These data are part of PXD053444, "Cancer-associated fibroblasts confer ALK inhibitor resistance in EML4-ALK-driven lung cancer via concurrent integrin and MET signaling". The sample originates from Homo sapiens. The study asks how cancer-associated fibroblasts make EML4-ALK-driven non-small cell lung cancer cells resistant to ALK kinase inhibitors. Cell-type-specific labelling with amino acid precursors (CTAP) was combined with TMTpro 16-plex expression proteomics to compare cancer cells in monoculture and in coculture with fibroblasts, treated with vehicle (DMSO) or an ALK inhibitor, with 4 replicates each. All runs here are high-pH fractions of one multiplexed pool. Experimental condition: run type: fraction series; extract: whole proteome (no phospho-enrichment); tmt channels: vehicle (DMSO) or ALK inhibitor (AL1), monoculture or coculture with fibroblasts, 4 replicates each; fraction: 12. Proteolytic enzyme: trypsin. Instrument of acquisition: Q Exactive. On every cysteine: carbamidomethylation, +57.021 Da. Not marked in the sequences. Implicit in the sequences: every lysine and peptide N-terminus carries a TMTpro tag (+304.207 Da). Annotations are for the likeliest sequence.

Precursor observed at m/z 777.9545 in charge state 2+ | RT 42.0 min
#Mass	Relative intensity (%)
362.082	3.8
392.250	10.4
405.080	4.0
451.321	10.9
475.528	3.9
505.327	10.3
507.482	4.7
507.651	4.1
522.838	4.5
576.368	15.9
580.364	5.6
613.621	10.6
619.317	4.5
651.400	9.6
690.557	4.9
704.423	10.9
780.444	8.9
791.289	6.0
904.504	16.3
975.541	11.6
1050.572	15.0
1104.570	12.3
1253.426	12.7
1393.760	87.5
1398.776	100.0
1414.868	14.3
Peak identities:
451.321 y1 +K
580.364 y2 +E
651.400 y3 +A
780.444 y4 +E
1050.572 y7 +AQA
392.250 b1 +S
505.327 b2 +L
576.368 b3 +A
704.423 b4 +Q
904.504 b6 +AE
975.541 b7 +A
1104.570 b8 +E
Match: SLAQAEAEK (secure)
Mass error: +2.2 ppm | Organism: Homo sapiens | Order not fixed by the main ion series: none